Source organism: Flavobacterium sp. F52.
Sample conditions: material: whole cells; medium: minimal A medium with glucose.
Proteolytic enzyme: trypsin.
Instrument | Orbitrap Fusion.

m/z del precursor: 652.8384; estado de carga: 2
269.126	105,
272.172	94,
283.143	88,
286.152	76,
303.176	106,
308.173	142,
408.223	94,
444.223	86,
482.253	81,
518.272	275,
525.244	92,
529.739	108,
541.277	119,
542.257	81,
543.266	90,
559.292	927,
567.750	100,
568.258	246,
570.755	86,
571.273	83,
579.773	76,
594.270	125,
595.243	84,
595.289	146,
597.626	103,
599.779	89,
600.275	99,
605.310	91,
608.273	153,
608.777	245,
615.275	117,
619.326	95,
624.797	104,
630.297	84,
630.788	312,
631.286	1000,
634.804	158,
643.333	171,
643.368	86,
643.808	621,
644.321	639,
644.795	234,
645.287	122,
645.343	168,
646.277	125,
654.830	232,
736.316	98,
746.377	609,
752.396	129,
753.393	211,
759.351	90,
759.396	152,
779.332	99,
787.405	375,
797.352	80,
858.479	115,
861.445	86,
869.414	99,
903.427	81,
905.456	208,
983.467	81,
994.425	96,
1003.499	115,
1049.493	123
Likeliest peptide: VRFDLDQQQR
Match probability: 90%
Runners-up: n/a
Mods: none
Molecular formula: C55H89N19O18
Theoretical neutral mass: 1303.6633 Da
Error: -0.8 ppm
Share of listed intensity explained: 30%
Backbone bonds with an ion: 4 of 9
Observed mass: 1303.662 Da
Residues whose order the peaks leave open: V1-R2, F3-D4, L5-D6, Q9-R10
What each peak is: 286.152 y2-NH3, 303.176 y2, 518.272 b4, 525.244 y8++, 541.277 y4-H2O, 542.257 y4-NH3, 559.292 y4, 644.321 parent-NH3++, 746.377 b6, 787.405 y6, 1049.493 y8